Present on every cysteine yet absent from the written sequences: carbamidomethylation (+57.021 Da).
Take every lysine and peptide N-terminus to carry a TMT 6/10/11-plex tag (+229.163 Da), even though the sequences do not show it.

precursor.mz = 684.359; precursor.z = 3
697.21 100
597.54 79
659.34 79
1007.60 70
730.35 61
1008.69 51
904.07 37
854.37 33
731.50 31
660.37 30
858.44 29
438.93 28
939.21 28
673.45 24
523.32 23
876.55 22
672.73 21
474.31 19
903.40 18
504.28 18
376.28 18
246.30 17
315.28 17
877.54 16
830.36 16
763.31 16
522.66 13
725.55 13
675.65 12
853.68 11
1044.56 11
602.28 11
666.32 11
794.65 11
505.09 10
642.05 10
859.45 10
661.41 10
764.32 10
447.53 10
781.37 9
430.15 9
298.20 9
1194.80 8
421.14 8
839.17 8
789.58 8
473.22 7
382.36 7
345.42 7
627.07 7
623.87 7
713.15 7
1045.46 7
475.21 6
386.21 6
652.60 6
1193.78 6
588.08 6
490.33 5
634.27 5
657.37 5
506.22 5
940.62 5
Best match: YIQELMWQAGQEVAR
Confidence in the match: 0.99
Share of listed intensity explained: 70%; Cleavages seen: 12 of 14; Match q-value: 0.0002; From protein: Hercynylcysteine sulfoxide lyase (PAPYR_1008, A0ABQ8UU57); Protein positions: 327-341; Protein's organism: Paratrimastix pyriformis; Neutral mass: 2050.055 Da
Fragment assignments: 246.30 -> y2, 345.42 -> y3, 474.31 -> y4, 602.28 -> y5, 659.34 -> y6, 730.35 -> y7, 858.44 -> y8, 1044.56 -> y9, 522.66 -> y9^2, 830.36 -> y14^2, 763.31 -> b4, 876.55 -> b5, 438.93 -> b5^2, 1007.60 -> b6, 504.28 -> b6^2, 1193.78 -> b7, 597.54 -> b7^2, 697.21 -> b9^2, 725.55 -> b10^2, 789.58 -> b11^2, 854.37 -> b12^2, 903.40 -> b13^2, 939.21 -> b14^2, 652.60 -> b8-H2O^2, 475.21 -> y4 iso1, 660.37 -> y6 iso1, 731.50 -> y7 iso1, 764.32 -> b4 iso1, 859.45 -> y8 iso1, 1008.69 -> b6 iso1, 1045.46 -> y9 iso1

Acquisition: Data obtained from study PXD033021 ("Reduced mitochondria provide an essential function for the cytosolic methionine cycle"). Sample source (organism): Paratrimastix pyriformis. Sample conditions: material: cells; tmt channels: differential centrifugation subcellular fractions (LOPIT). Digestion: trypsin. Fragmentation was carried out by CID, with Orbitrap Fusion as the instrument. The fragment scans are low resolution (about ±0.5 m/z).